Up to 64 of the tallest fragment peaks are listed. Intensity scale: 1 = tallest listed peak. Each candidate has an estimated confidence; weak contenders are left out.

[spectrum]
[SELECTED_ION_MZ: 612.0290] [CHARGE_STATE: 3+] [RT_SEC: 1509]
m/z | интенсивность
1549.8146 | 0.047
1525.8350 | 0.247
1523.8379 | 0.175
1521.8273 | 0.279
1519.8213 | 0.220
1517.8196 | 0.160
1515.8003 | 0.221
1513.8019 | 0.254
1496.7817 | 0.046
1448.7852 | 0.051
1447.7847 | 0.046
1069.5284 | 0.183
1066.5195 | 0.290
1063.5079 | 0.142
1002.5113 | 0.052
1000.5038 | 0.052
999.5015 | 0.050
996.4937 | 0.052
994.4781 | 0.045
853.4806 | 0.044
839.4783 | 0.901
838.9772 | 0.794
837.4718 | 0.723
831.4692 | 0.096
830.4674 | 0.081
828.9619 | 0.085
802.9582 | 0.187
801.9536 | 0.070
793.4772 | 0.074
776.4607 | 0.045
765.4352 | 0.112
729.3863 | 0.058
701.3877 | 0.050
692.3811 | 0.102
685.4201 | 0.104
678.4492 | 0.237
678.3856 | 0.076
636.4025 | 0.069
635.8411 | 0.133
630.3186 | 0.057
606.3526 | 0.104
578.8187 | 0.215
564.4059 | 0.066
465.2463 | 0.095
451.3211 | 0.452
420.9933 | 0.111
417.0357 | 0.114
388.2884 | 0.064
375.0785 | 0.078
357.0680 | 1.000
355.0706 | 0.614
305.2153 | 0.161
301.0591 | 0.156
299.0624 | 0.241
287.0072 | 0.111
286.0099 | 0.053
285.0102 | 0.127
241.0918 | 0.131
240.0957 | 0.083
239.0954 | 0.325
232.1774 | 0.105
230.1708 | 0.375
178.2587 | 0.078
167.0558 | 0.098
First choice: (+304.21)-C(+57.02)GSK(+304.21)DNIK(+304.21) (prob. 90%)
Chemical formula: C60[13C]21H139N15[15N]6O23S
Calculated monoisotopic mass: 1833.0600 Da
Bond coverage: 5 of 7
Stretches of unproven order: G2-K4
Identified fragments:
451.3211,y(1)+
564.4059,y(2)+
678.4492,y(3)+
793.4772,y(4)+
685.4201,y(7)++
465.2463,b(1)+
578.8187,b(5)++
635.8411,b(6)++
692.3811,b(7)++
606.3526,precursor-NH3+++
305.2153,tag ion

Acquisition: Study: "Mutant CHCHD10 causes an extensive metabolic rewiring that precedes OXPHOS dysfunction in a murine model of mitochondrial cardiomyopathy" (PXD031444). Sample organism: Mus musculus. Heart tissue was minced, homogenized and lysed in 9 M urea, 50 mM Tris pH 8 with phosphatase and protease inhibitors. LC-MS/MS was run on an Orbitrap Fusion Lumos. Recorded for this sample: material: heart. The protease here was trypsin. Fragmentation: HCD; instrument: Orbitrap Fusion Lumos.